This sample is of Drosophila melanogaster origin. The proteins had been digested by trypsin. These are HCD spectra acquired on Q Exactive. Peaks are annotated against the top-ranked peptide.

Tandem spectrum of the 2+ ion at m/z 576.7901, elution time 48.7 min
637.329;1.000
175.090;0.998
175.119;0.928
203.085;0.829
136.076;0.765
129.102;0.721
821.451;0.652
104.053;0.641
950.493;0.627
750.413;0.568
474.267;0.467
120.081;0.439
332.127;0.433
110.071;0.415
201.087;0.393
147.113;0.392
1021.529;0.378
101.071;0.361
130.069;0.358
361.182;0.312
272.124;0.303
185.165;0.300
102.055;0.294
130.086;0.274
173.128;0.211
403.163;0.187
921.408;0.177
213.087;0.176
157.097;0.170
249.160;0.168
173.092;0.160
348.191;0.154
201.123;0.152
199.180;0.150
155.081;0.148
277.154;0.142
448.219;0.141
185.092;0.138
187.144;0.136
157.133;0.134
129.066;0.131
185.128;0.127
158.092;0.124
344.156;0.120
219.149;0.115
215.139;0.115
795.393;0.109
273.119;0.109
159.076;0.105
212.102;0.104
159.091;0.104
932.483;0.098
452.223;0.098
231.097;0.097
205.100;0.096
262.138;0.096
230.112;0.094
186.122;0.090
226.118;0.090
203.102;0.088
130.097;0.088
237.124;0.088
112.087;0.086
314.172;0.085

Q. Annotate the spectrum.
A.
175.119	y(1)
361.182	y(3)
474.267	y(4)
637.329	y(5)
750.413	y(6)
821.451	y(7)
950.493	y(8)
1021.529	y(9)
203.085	b(2)
332.127	b(3)
403.163	b(4)
158.092	y(1)-NH3
273.119	y(2)-NH3
344.156	y(3)-NH3
932.483	y(8)-H2O
175.090	a(2)
157.133	int. AL-CO
173.092	int. AE-CO
185.128	int. AL
201.087	int. AE
249.160	int. LY-CO
272.124	int. AEA
277.154	int. LY
314.172	int. EAL
348.191	int. ALY
102.055	imm. E
104.053	imm. M
112.087	imm. R-NH3
136.076	imm. Y

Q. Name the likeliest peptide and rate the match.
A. MAEALYIADR (99%)

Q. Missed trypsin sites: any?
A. The peptide contains none.

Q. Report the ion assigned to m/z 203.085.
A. The ion at m/z 203.085 is b(2), corresponding to the first 2 residues (MA), charge 1+.